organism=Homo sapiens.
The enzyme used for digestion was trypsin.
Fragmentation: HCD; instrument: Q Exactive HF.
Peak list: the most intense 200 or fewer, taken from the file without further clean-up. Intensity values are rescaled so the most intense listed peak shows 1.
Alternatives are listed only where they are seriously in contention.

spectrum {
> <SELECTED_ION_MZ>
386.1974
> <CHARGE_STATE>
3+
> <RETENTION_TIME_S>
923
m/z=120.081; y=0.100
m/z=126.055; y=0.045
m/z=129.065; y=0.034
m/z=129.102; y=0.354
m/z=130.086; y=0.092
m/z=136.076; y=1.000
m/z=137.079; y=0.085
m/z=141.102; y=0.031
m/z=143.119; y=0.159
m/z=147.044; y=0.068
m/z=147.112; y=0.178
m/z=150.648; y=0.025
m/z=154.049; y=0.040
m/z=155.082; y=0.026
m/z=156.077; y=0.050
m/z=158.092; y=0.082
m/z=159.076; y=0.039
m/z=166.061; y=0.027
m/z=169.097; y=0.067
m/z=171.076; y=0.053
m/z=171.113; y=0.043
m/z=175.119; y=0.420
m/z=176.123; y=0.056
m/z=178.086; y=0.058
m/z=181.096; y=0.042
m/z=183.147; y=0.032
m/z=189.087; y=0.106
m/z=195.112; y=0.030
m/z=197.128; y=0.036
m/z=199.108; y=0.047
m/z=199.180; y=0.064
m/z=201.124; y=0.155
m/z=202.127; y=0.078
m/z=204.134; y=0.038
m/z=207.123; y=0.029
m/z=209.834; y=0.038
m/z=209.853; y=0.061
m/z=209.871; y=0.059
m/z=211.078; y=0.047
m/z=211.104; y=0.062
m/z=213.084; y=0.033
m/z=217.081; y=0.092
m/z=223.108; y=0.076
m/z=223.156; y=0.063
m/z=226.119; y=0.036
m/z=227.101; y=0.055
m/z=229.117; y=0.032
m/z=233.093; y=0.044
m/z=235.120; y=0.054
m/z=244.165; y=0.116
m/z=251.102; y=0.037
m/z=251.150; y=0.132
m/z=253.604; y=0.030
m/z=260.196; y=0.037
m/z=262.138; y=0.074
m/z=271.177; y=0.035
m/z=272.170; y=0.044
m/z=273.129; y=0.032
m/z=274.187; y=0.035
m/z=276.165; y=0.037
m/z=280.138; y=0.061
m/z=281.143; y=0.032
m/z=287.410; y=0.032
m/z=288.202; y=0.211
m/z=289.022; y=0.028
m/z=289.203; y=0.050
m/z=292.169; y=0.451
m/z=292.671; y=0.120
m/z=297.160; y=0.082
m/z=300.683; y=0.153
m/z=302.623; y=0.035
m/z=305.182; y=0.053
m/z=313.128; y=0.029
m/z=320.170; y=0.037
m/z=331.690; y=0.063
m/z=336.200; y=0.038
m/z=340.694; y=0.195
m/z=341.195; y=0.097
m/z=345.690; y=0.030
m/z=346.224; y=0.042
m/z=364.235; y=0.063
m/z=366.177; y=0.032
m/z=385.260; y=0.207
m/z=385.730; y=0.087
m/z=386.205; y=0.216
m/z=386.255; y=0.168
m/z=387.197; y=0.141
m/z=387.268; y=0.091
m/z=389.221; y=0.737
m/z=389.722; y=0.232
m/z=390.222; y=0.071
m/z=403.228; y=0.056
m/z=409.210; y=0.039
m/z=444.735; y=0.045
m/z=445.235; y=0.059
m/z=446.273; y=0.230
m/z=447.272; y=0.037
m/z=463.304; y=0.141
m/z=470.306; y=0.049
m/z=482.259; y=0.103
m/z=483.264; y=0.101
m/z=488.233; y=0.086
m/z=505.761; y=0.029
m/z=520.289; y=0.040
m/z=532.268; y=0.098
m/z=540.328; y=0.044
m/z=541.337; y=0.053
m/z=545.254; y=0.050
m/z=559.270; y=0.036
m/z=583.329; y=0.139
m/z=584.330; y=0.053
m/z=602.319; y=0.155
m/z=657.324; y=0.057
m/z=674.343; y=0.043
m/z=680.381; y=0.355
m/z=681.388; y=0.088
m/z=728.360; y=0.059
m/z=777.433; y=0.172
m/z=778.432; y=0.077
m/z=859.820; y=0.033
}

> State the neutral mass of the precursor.
Using (m/z − 1.00728) × 3, the mass is 1155.570 Da.

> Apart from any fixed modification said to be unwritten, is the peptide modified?
The answer is no.

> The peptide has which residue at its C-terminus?
R = arginine.

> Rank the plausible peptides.
1. YSEPPHGLTR (confidence 0.99)

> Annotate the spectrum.
175.119: y(1), 276.165: y(2), 446.273: y(4), 583.329: y(5), 292.169: y(5)²⁺, 680.381: y(6), 340.694: y(6)²⁺, 777.433: y(7), 389.221: y(7)²⁺, 251.102: b(2), 158.092: y(1)-NH3, 331.690: y(6)-H2O²⁺, 444.735: y(8)-H2O²⁺, 233.093: b(2)-H2O, 223.108: a(2), 143.119: GL-CO internal, 171.113: GL internal, 189.087: SE-CO internal, 195.112: PP internal, 199.108: EP-CO internal, 207.123: PH-CO internal, 217.081: SE internal, 227.101: EP internal, 235.120: PH internal, 136.076: Y immonium, 137.079: Y immonium iso1, 176.123: y(1) iso1, 292.671: y(5)²⁺ iso1, 341.195: y(6)²⁺ iso1, 389.722: y(7)²⁺ iso1, 390.222: y(7)²⁺ iso2, 447.272: y(4) iso1, 584.330: y(5) iso1, 681.388: y(6) iso1, 778.432: y(7) iso1
Probable second peptide in the scan: HLLVHAPEDK (3+, m/z 386.88): 147.112: y(1), 251.150: b(2), 262.138: y(2), 364.235: b(3), 463.304: b(4), 488.233: y(4), 559.270: y(5)